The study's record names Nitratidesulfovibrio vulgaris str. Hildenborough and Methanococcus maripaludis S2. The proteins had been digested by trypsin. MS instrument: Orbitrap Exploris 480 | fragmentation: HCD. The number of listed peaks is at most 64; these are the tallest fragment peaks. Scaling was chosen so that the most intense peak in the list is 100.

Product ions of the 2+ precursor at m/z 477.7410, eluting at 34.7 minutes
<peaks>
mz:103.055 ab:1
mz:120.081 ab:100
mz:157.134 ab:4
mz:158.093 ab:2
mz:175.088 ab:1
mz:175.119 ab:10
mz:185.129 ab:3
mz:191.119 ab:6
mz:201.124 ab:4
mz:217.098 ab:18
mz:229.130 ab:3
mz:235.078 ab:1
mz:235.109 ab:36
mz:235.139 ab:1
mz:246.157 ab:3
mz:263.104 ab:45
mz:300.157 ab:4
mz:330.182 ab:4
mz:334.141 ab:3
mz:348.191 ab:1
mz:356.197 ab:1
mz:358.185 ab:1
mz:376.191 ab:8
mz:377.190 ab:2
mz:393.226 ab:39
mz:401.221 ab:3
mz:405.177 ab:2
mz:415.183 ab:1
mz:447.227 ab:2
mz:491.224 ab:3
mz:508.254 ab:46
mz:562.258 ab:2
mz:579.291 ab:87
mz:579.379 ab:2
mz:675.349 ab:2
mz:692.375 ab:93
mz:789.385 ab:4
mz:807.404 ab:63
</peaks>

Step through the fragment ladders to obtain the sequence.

With m/z 477.7410 and charge 2+, the precursor has a neutral mass of 953.467 Da.

y-ion series, C-terminus onward, starting at 19.018 (water plus a proton):
y1 175.119: +156.101 = R
y2 246.157: +71.038 = A
y3 393.226: +147.069 = F
y4 508.254: +115.028 = D
y5 579.291: +71.037 = A
y6 692.375: +113.084 = L/I
y7 807.404: +115.029 = D
Going from the last y ion to the whole peptide (MH+): 147.07 = F

b fragments, read from the N-terminus, starting with one proton (1.007):
b2 263.104: +262.097 = possibly D + F, or M + M
b3 376.191: +113.087 = L/I
b4 447.227: +71.036 = A
b5 562.258: +115.031 = D
Delta (MH+ - H2O - last b): 374.21 = residues left unassigned

For the matched peptide, FDLADFAR, the calculated mass is 953.461 Da. Note that the steps do not separate L from I.

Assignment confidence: 99%
What each peak is: 120.081 -> imm F, 157.134 -> internal-LA-28, 158.093 -> y1-17, 175.119 -> y1, 185.129 -> internal-LA, 229.130 -> y2-17, 235.109 -> a2, 246.157 -> y2, 263.104 -> b2, 300.157 -> internal-DLA, 334.141 -> internal-ADF, 348.191 -> a3, 376.191 -> b3, 393.226 -> y3, 405.177 -> internal-ADFA, 415.183 -> internal-DLAD, 447.227 -> b4, 491.224 -> y4-17, 508.254 -> y4, 562.258 -> b5, 579.291 -> y5, 675.349 -> y6-17, 692.375 -> y6, 789.385 -> y7-18, 807.404 -> y7